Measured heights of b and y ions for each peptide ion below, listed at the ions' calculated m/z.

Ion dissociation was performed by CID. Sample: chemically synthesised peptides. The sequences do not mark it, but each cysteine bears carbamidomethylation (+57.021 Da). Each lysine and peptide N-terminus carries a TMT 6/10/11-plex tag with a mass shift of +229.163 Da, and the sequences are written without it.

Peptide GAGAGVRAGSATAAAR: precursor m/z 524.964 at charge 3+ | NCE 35
175.119 | 120 y1; 246.156 | 10 y2; 287.192 | 20 b1; 317.193 | 20 y3; 324.177 | 10 y7²⁺;
358.229 | 30 b2; 388.230 | 60 y4; 399.743 | 200 b7²⁺; 415.250 | 50 b3; 435.261 | 30 b8²⁺;
463.772 | 20 b9²⁺; 466.257 | 30 y10²⁺; 486.287 | 120 b4; 489.278 | 140 y5; 507.288 | 60 b10²⁺;
515.791 | 50 y11²⁺; 542.807 | 50 b11²⁺; 543.309 | 350 b5; 544.302 | 90 y12²⁺; 560.315 | 110 y6;
579.821 | 60 y13²⁺; 593.331 | 170 b12²⁺; 608.331 | 60 y14²⁺; 628.849 | 410 b13²⁺; 642.377 | 180 b6;
643.850 | 90 y15²⁺; 647.347 | 90 y7; 664.368 | 1000 b14²⁺; 699.886 | 650 b15²⁺; 704.369 | 240 y8;
775.406 | 270 y9

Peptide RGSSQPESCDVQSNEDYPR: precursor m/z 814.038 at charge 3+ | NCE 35
373.211 | 60 b5²⁺; 421.738 | 20 b6²⁺; 435.235 | 300 y3; 440.693 | 20 y7²⁺; 486.259 | 130 b7²⁺;
504.723 | 10 y8²⁺; 530.325 | 20 b3; 550.262 | 70 y4; 609.790 | 70 b9²⁺; 667.304 | 780 b10²⁺;
679.305 | 50 y5; 691.786 | 10 y11²⁺; 716.838 | 60 b11²⁺; 745.415 | 130 b5; 780.867 | 170 b12²⁺;
793.348 | 190 y6; 799.823 | 10 y13²⁺; 842.468 | 10 b6; 848.349 | 20 y14²⁺; 880.380 | 160 y7;
881.405 | 130 b14²⁺; 945.926 | 30 b15²⁺; 955.895 | 10 y16²⁺; 971.511 | 30 b7; 1003.440 | 1000 b16²⁺;
1008.438 | 140 y8; 1058.543 | 10 b8; 1084.971 | 90 b17²⁺; 1107.506 | 240 y9; 1133.498 | 40 b18²⁺;
1222.533 | 50 y10; 1333.600 | 50 b10; 1382.564 | 30 y11; 1469.596 | 50 y12

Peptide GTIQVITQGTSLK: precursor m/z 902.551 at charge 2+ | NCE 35
287.192 | 40 b1; 376.276 | 410 y1; 388.239 | 220 b2; 489.360 | 150 y2; 501.323 | 270 b3;
576.392 | 220 y3; 629.382 | 820 b4; 677.440 | 170 y4; 708.935 | 20 y11²⁺; 728.450 | 900 b5;
734.461 | 690 y5; 759.459 | 20 y12²⁺; 841.534 | 880 b6; 862.520 | 230 y6; 942.582 | 290 b7;
963.567 | 1000 y7; 1070.641 | 310 b8; 1076.651 | 890 y8; 1127.662 | 160 b9; 1175.720 | 390 y9;
1228.710 | 170 b10; 1303.778 | 410 y10; 1315.742 | 80 b11; 1416.862 | 140 y11; 1428.826 | 110 b12;
1517.910 | 50 y12

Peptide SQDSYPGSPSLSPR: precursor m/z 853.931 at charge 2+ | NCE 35
272.172 | 20 y2; 317.202 | 50 b1; 359.204 | 20 y3; 445.261 | 70 b2; 472.288 | 20 y4;
559.320 | 60 y5; 560.288 | 1000 b3; 647.320 | 150 b4; 656.373 | 160 y6; 743.405 | 30 y7;
800.426 | 40 y8; 810.383 | 470 b5; 897.479 | 630 y9; 907.436 | 20 b6; 964.457 | 40 b7;
1051.489 | 170 b8; 1060.542 | 110 y10; 1147.574 | 970 y11; 1148.542 | 440 b9; 1235.574 | 30 b10;
1262.601 | 100 y12; 1348.658 | 60 b11; 1390.660 | 60 y13; 1435.690 | 70 b12; 1532.743 | 30 b13

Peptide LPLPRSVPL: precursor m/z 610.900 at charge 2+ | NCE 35
229.155 | 90 y2; 343.254 | 370 b1; 403.776 | 90 b5²⁺; 440.307 | 20 b2; 447.292 | 110 b6²⁺;
496.826 | 230 b7²⁺; 545.353 | 140 b8²⁺; 553.391 | 160 b3; 571.356 | 10 y5; 650.444 | 20 b4;
668.409 | 50 y6; 781.493 | 10 y7; 878.546 | 1000 y8; 992.645 | 80 b7

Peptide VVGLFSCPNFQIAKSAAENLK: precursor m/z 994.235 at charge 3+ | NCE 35
329.239 | 263 b1; 376.276 | 237 y1; 428.307 | 303 b2; 485.328 | 342 b3; 489.360 | 105 y2;
598.413 | 540 b4; 603.403 | 342 y3; 659.908 | 211 y8²⁺; 695.427 | 184 y9²⁺; 732.445 | 237 y4;
745.481 | 421 b5; 751.969 | 132 y10²⁺; 803.482 | 329 y5; 815.998 | 92 y11²⁺; 832.513 | 355 b6;
874.520 | 303 y6; 889.532 | 197 y12²⁺; 946.554 | 105 y13²⁺; 961.552 | 1000 y7; 995.080 | 92 y14²⁺;
1010.576 | 447 b14²⁺; 1054.092 | 197 b15²⁺; 1075.096 | 263 y15²⁺; 1089.596 | 158 b8; 1118.612 | 487 y16²⁺;
1125.130 | 276 b17²⁺; 1189.651 | 421 b18²⁺; 1192.146 | 881 y17²⁺; 1203.639 | 92 b9; 1246.672 | 145 b19²⁺;
1248.688 | 184 y18²⁺; 1277.199 | 592 y19²⁺; 1303.214 | 421 b20²⁺; 1318.809 | 408 y8; 1326.733 | 855 y20²⁺;
1350.708 | 79 b10; 1389.847 | 421 y9; 1478.766 | 118 b11; 1502.931 | 145 y10; 1591.850 | 92 b12;
1630.989 | 66 y11; 1662.888 | 92 b13; 1778.058 | 26 y12; 1989.153 | 53 y14

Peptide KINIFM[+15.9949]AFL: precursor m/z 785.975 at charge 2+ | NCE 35
279.170 | 10 y2; 464.323 | 100 b4²⁺; 537.857 | 300 b5²⁺; 587.428 | 50 b1; 611.375 | 400 b6²⁺;
644.311 | 10 y5; 646.894 | 1000 b7²⁺; 700.512 | 40 b2; 720.428 | 540 b8²⁺; 757.395 | 10 y6;
814.555 | 40 b3; 927.639 | 100 b4; 1074.708 | 100 b5; 1221.743 | 20 b6; 1292.780 | 20 b7

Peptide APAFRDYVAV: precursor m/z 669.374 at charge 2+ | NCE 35
301.207 | 360 b1; 386.737 | 93 b5²⁺; 444.250 | 760 b6²⁺; 469.297 | 80 b3; 525.782 | 133 b7²⁺;
566.282 | 27 y5; 575.316 | 293 b8²⁺; 610.835 | 427 b9²⁺; 616.366 | 107 b4; 722.383 | 27 y6;
869.452 | 40 y7; 887.494 | 13 b6; 940.489 | 27 y8; 1037.542 | 1000 y9; 1050.557 | 27 b7;
1149.625 | 53 b8; 1220.662 | 13 b9